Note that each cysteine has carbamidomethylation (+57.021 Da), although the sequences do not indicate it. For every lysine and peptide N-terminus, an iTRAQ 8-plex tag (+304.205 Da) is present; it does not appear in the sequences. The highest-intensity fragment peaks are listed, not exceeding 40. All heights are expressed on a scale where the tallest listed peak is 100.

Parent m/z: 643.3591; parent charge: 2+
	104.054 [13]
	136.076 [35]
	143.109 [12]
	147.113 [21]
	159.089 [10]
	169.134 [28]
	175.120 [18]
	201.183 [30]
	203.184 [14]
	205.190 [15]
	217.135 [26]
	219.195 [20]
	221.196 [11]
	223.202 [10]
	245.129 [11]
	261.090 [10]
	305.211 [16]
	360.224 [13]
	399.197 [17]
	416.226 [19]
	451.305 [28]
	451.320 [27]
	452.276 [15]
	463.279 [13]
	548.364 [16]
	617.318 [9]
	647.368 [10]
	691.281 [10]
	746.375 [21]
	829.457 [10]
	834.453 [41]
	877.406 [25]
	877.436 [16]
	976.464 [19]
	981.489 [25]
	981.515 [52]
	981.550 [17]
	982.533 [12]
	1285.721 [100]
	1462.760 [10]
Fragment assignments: y1+ = 175.120; y4+ = 416.226; y8+ = 834.453; b1+ = 452.276; y2-NH3+ = 245.129; y4-NH3+ = 399.197; parent+ = 1285.721; tag ion = 305.211
Candidate: FGLFTPGSR [0.90]
Elemental formula: C53[13C]7H92N15[15N]O15
Monoisotopic mass: 1284.7133 Da
Mass error: -7.5 ppm
Bonds covered: 3 of 8
Source protein: coproporphyrinogen oxidase (CPOX, A0ABI7XGG9)
Organism: Felis catus
Measured neutral mass: 1284.704 Da
Order taken from the database: G2-T5, P6-S8

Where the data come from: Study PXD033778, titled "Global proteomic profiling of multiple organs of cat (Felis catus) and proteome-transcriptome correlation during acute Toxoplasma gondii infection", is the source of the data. The sample originates from Felis catus. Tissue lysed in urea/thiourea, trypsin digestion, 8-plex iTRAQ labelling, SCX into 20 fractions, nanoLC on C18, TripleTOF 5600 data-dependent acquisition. Experimental condition: time: 7 days post-infection. Cleavage enzyme: trypsin. The peptides were measured on TripleTOF 5600.